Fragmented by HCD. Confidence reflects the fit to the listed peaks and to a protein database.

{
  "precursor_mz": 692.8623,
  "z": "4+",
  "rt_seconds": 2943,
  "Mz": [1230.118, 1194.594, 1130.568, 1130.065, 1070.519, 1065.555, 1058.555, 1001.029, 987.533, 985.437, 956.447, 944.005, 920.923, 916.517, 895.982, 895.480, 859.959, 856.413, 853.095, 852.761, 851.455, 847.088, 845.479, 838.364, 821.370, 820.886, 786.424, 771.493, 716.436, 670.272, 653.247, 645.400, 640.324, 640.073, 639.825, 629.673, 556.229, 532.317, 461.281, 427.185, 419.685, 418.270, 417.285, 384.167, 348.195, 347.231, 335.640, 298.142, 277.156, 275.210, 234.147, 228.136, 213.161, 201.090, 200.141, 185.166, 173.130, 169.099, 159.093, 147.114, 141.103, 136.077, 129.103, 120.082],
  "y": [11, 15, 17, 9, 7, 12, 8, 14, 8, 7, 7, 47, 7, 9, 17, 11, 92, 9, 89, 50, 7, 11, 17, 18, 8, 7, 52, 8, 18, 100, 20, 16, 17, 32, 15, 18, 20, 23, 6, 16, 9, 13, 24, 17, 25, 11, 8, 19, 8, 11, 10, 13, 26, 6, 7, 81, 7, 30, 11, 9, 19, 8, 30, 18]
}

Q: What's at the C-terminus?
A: K = lysine.

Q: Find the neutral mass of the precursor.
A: It comes to 2767.420 Da, via (m/z − 1.00728) × 4.

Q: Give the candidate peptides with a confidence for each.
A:
- VIPAEEENPAFWNRQAAEALDAAKK: very high, 99%

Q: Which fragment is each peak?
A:
120.082	immonium F
129.103	y1-H2O
141.103	int. PA-CO
147.114	y1
159.093	immonium W
169.099	int. PA
185.166	a2
200.141	int. AK
201.090	int. AE
213.161	b2
275.210	y2
298.142	int. PAE
417.285	y4
427.185	int. PAEE
532.317	y5
556.229	int. PAEEE
629.673	y17+++
639.825	y23++++
640.073	y23++++ M+1
640.324	y23++++ M+2
645.400	y6
670.272	int. PAEEEN
716.436	y7
786.424	y14++
845.479	y8
852.761	y23+++
853.095	y23+++ M+1
859.959	y15++
895.480	y16++
895.982	y16++ M+1
916.517	y9
944.005	y17++
1001.029	y18++
1065.555	y19++
1130.065	y20++
1130.568	y20++ M+1
1194.594	y21++
1230.118	y22++